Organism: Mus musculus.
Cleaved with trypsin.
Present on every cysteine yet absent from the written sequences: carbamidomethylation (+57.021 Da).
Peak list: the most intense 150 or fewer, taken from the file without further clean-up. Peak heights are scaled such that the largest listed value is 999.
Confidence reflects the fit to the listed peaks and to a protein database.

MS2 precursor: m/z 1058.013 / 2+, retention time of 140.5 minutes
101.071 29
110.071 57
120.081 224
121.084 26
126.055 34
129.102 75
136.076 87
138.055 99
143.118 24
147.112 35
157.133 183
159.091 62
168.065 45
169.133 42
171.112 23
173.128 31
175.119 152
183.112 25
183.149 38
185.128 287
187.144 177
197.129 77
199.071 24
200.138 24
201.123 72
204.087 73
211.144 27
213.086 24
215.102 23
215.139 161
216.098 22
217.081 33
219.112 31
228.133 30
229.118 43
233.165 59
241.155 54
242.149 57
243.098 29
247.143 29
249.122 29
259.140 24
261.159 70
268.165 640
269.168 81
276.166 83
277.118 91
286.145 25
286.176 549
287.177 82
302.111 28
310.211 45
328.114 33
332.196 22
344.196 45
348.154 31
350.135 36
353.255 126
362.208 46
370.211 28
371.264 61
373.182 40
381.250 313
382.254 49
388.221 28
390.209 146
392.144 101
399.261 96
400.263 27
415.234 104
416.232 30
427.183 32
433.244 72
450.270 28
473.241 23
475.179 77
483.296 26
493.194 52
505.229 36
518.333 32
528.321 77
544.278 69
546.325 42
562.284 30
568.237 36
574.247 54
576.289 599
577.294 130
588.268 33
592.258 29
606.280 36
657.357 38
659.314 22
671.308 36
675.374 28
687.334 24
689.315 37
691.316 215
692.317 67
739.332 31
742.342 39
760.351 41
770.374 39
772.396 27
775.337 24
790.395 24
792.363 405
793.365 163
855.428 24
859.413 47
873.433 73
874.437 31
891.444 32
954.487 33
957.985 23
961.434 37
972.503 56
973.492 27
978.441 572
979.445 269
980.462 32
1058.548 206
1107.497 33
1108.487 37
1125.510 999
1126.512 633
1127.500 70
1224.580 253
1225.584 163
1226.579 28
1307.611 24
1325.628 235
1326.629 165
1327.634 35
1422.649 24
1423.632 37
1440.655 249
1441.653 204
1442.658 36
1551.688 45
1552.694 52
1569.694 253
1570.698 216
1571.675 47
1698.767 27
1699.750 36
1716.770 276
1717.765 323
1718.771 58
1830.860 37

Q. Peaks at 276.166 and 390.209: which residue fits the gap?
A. A residue mass of 114.043, that of asparagine (N), matches the observed gap of 114.043.

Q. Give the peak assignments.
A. y1 +R 175.119, y2 +T 276.166, y3 +N 390.209, y4 +W 576.289, y5 +D 691.316, y6 +T 792.363, y7 +W 978.441, y8 +F 1125.510, y9 +V 1224.580, y10 +T 1325.628, y11 +D 1440.655, y12 +E 1569.694, y13 +F 1716.770, b2 +AL 185.128, b3 +T 286.176, b4 +I 399.261, b5 +F 546.325, b6 +E 675.374, b7 +D 790.395, b8 +T 891.444, y2-NH3 259.140, y3-NH3 373.182, y6-NH3 775.337, y8-H2O 1107.497, y8-NH3 1108.487, y10-H2O 1307.611, y11-H2O 1422.649, y11-NH3 1423.632, y12-H2O 1551.688, y13-H2O 1698.767, y13-NH3 1699.750, b3-H2O 268.165, b4-H2O 381.250, b5-H2O 528.321, b6-H2O 657.357, b8-H2O 873.433, b9-H2O 972.503, a2 157.133, a4 371.264, a5 518.333, int. TV-CO 173.128, int. TV-H2O 183.112, int. LT-CO 187.144, int. LT-H2O 197.129, int. DT-H2O 199.071, int. TV 201.123, int. LT 215.139, int. NT 216.098, int. DT 217.081, int. IF-CO 233.165, int. VF 247.143, int. FE-CO 249.122, int. IF 261.159, int. FE 277.118, int. DW 302.111, int. TIF-H2O 344.196, int. TIF 362.208, int. FED 392.144, int. FEDT 493.194, int. IFED 505.229, immonium F 120.081, immonium W 159.091, immonium F iso1 121.084, b3-H2O iso1 269.168, b3 iso1 287.177, b4-H2O iso1 382.254, b4 iso1 400.263, y4 iso1 577.294, y5 iso1 692.317, y6 iso1 793.365, b8-H2O iso1 874.437, y7 iso1 979.445, y8 iso1 1126.512, y9 iso1 1225.584, y9 iso2 1226.579, y10 iso1 1326.629, y10 iso2 1327.634, y11 iso1 1441.653, y11 iso2 1442.658, y12-H2O iso1 1552.694, y12 iso1 1570.698, y13 iso1 1717.765, y13 iso2 1718.771

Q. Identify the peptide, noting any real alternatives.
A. ALTIFEDTVFWTDWNTR
Confidence: 0.99
Lower-ranked matches: none close

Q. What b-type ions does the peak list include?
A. b2, b3, b4, b5, b6, b7 and b8.